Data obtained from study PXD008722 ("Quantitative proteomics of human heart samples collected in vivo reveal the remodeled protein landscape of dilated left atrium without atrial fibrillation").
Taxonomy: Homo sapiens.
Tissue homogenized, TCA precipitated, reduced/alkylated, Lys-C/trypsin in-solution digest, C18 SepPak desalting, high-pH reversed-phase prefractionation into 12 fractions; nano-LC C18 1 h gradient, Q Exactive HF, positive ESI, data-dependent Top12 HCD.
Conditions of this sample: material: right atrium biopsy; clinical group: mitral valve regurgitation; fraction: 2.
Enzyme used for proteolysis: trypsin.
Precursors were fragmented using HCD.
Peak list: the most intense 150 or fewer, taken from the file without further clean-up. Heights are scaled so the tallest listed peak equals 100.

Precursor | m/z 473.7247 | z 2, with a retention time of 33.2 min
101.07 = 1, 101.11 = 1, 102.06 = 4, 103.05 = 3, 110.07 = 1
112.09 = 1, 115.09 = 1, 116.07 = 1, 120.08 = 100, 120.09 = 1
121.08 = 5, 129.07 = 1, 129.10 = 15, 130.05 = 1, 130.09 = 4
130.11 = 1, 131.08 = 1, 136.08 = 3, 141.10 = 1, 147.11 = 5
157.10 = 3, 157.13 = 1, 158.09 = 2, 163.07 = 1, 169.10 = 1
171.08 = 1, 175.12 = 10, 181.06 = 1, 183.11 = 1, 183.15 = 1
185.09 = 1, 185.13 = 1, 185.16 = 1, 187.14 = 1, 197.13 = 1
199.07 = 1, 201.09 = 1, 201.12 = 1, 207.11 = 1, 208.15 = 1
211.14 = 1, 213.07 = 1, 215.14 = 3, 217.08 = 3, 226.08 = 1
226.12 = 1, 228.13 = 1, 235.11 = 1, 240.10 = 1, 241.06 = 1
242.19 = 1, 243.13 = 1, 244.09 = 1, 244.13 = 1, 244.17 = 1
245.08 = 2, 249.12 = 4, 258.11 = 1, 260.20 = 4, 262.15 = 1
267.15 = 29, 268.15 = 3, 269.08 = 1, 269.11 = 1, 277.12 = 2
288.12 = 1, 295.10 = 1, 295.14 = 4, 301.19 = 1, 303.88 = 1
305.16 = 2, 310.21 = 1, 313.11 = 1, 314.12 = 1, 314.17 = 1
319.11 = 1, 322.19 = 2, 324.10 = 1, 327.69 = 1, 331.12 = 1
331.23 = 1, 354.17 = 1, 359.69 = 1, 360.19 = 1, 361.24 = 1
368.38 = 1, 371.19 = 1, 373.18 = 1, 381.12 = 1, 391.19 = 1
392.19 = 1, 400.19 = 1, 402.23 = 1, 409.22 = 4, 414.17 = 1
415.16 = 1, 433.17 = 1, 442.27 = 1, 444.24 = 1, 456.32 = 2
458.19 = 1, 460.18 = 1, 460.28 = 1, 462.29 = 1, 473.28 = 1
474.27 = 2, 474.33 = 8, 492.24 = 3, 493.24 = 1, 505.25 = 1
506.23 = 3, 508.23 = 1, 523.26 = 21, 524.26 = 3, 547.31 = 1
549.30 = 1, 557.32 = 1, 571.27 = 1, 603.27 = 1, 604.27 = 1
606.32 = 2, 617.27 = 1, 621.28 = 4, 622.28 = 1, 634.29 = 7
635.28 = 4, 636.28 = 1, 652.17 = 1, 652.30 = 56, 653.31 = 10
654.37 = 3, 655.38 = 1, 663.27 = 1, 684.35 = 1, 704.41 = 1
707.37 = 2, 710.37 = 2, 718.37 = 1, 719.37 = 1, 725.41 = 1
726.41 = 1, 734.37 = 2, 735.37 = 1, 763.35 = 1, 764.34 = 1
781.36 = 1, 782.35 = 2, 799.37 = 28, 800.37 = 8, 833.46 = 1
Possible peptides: {"FFENSFR": "99%"}
Formula: C45H59N11O12 | Precursor error: +0.4 ppm | Backbone bonds with an ion: 6 of 6 | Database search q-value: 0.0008 | Source protein: Isoform 6 of Titin (TTN, Q8WZ42-6) | Residues: 3930-3936 | Taxon: Homo sapiens
Ions assigned: Imm-E 102.06 | Imm-R-NH3 112.09 | Imm-F 120.08 | Imm-F 13C 121.08 | y1-NH3 158.09 | y1 175.12 | SF-CO internal 207.11 | EN-H2O internal 226.08 | SF internal 235.11 | EN internal 244.09 | FE-CO internal 249.12 | a2 267.15 | a2 13C 268.15 | FE internal 277.12 | b2 295.14 | y2-NH3 305.16 | ENS-H2O internal 313.11 | ENS-H2O internal 13C 314.12 | y2 322.19 | ENS internal 331.12 | y3-NH3 392.19 | y6^2+ 400.19 | y3 409.22 | y4-H2O 505.25 | y4-NH3 506.23 | y4 523.26 | y4 13C 524.26 | y5-H2O 634.29 | y5-NH3 635.28 | y5-NH3 13C 636.28 | y5 652.30 | y5 13C 653.31 | y6-H2O 781.36 | y6-NH3 782.35 | y6 799.37 | y6 13C 800.37